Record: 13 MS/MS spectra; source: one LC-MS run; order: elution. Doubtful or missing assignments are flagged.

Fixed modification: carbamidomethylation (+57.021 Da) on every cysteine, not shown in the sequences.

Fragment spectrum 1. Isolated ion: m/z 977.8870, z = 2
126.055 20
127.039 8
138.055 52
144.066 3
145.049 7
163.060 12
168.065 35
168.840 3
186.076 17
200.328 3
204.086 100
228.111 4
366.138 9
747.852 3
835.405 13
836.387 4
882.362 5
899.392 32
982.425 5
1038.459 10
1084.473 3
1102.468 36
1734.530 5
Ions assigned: -
Best match: no peptide assigned
Neutral mass: 1953.759 Da

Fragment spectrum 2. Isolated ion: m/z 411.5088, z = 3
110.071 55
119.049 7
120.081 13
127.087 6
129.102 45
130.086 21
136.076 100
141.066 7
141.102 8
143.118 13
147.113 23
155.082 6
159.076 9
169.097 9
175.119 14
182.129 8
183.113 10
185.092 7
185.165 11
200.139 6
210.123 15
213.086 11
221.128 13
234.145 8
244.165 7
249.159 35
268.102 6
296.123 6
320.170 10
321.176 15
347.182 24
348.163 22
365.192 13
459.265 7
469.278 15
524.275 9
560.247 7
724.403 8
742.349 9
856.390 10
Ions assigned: -
Best match: unidentified
Neutral mass: 1231.505 Da

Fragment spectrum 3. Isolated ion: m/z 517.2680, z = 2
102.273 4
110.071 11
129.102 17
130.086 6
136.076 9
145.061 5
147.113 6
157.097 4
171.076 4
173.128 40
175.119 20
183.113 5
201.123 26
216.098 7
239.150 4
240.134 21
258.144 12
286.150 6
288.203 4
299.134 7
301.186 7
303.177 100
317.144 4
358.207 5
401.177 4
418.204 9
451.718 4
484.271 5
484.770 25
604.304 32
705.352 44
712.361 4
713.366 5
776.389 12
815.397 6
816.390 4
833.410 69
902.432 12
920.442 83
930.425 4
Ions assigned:
mz,ion
173.128,a2
175.119,y1
183.113,b2-H2O
201.123,b2
301.186,a3
705.352,y6
815.397,y7-H2O
816.390,y7-NH3
833.410,y7
Best match: VTQENTSVR
Certainty: speculative, 35%
Not ruled out: LSQRDMQR, speculative, 20%; LSQRMDQR, speculative, 5%
Neutral mass: 1032.521 Da

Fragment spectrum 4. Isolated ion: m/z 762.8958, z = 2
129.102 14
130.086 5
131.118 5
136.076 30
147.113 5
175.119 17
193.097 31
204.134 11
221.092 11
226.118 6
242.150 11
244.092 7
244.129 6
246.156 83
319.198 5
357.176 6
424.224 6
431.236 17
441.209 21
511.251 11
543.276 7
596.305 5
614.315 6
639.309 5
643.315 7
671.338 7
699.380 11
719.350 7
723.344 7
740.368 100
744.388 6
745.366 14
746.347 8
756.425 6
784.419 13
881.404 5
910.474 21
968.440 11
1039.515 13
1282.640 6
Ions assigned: -
Best match: unidentified
Neutral mass: 1523.777 Da

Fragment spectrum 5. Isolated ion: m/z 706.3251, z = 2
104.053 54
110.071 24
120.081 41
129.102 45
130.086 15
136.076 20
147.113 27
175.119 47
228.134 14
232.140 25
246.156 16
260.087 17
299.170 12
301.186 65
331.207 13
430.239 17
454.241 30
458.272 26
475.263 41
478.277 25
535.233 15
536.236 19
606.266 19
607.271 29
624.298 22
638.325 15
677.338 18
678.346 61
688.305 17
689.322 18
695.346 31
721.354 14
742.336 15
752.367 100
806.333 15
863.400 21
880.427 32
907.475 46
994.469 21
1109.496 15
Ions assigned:
mz,ion
104.053,Imm-M
129.102,y1-H2O
130.086,y1-NH3
136.076,Imm-Y
147.113,y1
606.266,b5
689.322,y7-H2O
Best match: [Acetyl]-MATPYVTDETGGK
Certainty: speculative, 35%
Neutral mass: 1410.636 Da
Further peaks fit a co-eluting peptide: DGMDNQGGYGSVGR (2+, m/z 706.80): y1 175.119, y2 232.140, y3 331.207, y5 475.263, y6 638.325, y7 695.346, y8 752.367, y9 880.427, y10 994.469, y11 1109.496

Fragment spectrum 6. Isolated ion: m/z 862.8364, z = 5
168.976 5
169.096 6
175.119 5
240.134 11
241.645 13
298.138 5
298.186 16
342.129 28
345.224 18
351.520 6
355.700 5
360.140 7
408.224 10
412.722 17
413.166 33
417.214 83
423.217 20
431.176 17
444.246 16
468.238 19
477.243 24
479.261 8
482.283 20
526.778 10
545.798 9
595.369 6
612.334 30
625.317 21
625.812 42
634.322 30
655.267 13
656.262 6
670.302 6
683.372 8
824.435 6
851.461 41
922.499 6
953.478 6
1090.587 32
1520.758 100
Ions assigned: -
Best match: no reliable match
Neutral mass: 4309.146 Da

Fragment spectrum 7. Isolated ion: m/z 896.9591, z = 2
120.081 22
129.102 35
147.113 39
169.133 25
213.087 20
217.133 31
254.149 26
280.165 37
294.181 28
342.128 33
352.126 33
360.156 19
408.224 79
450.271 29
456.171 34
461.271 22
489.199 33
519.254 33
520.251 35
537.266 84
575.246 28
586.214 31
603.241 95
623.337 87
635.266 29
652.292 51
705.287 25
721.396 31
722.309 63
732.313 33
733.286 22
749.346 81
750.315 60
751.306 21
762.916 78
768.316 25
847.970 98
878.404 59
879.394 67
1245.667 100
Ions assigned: -
Best match: none found
Neutral mass: 1791.904 Da

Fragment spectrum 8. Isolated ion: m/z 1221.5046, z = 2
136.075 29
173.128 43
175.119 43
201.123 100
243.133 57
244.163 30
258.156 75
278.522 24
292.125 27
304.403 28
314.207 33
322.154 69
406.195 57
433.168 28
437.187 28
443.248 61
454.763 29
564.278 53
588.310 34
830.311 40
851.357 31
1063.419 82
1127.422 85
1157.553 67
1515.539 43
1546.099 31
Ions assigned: -
Best match: unassigned
Neutral mass: 2440.995 Da

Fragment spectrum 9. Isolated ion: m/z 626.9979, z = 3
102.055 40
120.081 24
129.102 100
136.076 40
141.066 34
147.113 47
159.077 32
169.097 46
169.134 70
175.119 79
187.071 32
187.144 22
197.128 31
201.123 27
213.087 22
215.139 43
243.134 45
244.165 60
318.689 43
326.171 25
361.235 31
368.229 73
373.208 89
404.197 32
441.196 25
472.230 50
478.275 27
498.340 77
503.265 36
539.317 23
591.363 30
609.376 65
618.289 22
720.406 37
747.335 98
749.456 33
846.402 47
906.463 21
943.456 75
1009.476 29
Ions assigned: -
Best match: unknown
Neutral mass: 1877.972 Da

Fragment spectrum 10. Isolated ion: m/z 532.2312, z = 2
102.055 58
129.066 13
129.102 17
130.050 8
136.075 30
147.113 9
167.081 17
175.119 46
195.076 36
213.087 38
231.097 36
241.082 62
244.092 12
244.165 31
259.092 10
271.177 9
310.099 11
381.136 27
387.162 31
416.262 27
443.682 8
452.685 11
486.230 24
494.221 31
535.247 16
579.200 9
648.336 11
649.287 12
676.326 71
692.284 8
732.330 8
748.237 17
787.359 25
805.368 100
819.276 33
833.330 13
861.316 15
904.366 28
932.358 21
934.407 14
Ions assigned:
mz,ion
102.055,a1
175.119,y1
231.097,a2
241.082,b2-H2O
259.092,b2
676.326,y5
787.359,y6-H2O
805.368,y6
934.407,y7
Best match: EEEDEKER
Certainty: fair, 75%
Neutral mass: 1062.448 Da

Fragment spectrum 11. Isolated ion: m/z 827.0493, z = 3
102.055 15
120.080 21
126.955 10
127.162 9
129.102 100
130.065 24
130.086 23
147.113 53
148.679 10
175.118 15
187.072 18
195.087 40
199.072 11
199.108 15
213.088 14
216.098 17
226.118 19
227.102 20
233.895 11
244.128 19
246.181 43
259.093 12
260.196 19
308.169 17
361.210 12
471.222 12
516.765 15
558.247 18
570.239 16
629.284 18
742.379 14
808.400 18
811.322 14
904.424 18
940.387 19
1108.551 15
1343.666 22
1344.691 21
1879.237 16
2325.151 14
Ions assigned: -
Best match: unknown
Neutral mass: 2478.126 Da

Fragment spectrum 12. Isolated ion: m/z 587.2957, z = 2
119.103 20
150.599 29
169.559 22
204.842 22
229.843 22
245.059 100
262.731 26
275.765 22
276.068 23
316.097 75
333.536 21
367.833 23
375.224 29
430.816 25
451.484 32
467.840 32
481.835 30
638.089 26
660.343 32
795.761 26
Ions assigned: -
Best match: unknown
Neutral mass: 1172.577 Da

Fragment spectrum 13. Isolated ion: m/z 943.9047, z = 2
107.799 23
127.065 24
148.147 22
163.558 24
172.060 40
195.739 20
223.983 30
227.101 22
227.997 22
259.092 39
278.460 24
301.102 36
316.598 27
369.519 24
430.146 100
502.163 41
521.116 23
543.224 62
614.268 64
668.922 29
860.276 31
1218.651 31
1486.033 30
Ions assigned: -
Best match: unknown
Neutral mass: 1885.795 Da

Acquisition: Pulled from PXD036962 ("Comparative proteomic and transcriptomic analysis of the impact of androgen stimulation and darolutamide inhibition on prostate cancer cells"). This sample is of Homo sapiens origin. Conditions of this sample: strain: VCaP; material: prostate cancer cell line. Protein digestion was performed with trypsin. The spectra come from Q Exactive Plus, and fragmentation was by HCD.